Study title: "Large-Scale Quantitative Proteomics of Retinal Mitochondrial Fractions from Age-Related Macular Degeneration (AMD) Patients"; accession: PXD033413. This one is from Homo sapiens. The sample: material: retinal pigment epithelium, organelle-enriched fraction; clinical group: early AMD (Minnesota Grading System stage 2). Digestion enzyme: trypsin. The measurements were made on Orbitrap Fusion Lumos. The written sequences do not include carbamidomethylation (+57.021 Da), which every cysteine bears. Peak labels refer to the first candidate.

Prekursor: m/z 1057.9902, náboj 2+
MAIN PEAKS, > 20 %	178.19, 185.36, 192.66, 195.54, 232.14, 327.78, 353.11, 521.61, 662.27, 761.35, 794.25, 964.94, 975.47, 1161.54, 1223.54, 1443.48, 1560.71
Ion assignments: {"y2": 232.14, "y6": 662.27, "y7": 761.35, "y18^2": 964.94, "y9": 975.47, "y10": 1161.54, "b12-H2O": 1223.54}
Candidate: VSPTGGGPWDWTLVEEGDGR
Probability correct: 90%
Runners-up: none
Modified residues: none
Elemental formula: C93H135N25O32
Matched intensity: 53%
Backbone bonds with an ion: 6 of 19
Taxon: Homo sapiens
Measured neutral mass: 2113.966 Da
Order not shown by the fragments: V1-S2, P3-D10, T12-L13, E15-D18, G19-R20